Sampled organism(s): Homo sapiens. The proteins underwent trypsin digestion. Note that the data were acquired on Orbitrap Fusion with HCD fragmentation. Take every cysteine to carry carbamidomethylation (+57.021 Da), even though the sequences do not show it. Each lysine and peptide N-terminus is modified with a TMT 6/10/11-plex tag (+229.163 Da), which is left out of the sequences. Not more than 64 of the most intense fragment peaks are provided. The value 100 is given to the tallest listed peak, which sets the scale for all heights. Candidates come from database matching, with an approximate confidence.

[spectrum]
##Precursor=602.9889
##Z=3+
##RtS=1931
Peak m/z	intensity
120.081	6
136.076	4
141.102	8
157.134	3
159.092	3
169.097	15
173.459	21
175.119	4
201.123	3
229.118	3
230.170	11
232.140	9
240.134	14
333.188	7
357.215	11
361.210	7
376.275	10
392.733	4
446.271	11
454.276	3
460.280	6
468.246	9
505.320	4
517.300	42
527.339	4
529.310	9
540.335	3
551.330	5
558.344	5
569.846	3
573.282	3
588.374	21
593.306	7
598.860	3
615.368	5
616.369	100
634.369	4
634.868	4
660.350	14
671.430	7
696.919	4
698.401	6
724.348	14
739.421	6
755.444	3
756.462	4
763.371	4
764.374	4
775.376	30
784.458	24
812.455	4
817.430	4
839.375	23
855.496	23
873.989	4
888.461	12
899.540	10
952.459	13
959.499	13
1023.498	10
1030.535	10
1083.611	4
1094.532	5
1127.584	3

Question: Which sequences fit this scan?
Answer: MVGVPAALDMM[Oxidation]LTGR, probability 95%

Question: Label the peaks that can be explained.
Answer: 141.102 is int(PA-CO) | 169.097 is int(PA) | 175.119 is y1 | 201.123 is int(LD-CO) | 229.118 is int(LD) | 230.170 is intact tag | 232.140 is y2 | 240.134 is int(PAA) | 333.188 is y3 | 361.210 is b1 | 446.271 is y4 | 460.280 is b2 | 468.246 is int(PAALD) | 517.300 is b3 | 529.310 is y5-CH4SO | 588.374 is a4 | 593.306 is y5 | 616.369 is b4 | 660.350 is y6-CH4SO | 724.348 is y6 | 756.462 is a6 | 775.376 is y7-CH4SO | 784.458 is b6 | 839.375 is y7 | 855.496 is b7 | 888.461 is y8-CH4SO | 952.459 is y8 | 959.499 is y9-CH4SO | 1023.498 is y9 | 1030.535 is y10-CH4SO | 1083.611 is b9 | 1094.532 is y10 | 1127.584 is y11-CH4SO

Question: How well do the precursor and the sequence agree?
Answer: Taking 602.9874 as the calculated m/z, the error equals +2.4 ppm.

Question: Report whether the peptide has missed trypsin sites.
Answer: None present.

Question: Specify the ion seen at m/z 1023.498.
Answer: m/z 1023.498 = y9; the last 9 residues (ALDMMLTGR), charge 1+.

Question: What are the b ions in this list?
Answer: b1, b2, b3, b4, b6, b7 and b9.